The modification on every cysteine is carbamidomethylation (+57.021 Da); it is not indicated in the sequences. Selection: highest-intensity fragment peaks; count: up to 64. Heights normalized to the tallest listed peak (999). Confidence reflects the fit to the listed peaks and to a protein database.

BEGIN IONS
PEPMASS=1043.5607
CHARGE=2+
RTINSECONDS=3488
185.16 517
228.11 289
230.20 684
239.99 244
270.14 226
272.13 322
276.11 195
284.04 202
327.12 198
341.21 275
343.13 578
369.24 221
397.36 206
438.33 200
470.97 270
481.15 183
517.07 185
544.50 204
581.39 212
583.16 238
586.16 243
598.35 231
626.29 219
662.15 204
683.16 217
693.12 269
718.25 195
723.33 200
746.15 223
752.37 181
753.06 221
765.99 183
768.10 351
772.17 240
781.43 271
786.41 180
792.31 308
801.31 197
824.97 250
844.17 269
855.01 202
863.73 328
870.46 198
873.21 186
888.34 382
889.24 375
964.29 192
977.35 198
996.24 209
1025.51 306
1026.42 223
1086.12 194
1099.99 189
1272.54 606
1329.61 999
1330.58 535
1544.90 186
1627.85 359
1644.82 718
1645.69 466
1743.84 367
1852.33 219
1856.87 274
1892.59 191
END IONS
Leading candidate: TKIVTTLGPATDRDNNLEK (confident)
Backbone bonds with an ion: 8 of 18
Species: Escherichia coli
Measured neutral mass: 2085.107 Da
Stretches of unproven order: T1-K2, T5-L7, P9-D12, R13-N15, N16-L17, E18-K19
Marked peaks: 1329.61 y12; 1644.82 y15; 230.20 b2; 1272.54 y11; 343.13 b3; 1330.58 y12 isotope; 1645.69 y15 isotope; 888.34 y7; 1743.84 y16; 792.31 b15(2+); 1856.87 y17; 626.29 b6-18; 870.46 y7-18; 276.11 y2; 786.41 a8

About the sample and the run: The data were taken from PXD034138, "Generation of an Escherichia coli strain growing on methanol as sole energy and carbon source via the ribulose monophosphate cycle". The sample was prepared from Escherichia coli. Experimental condition: material: cells. The proteins underwent trypsin digestion. Which instrument? Orbitrap Fusion Lumos. Expect fragment mass errors of up to 0.5 m/z.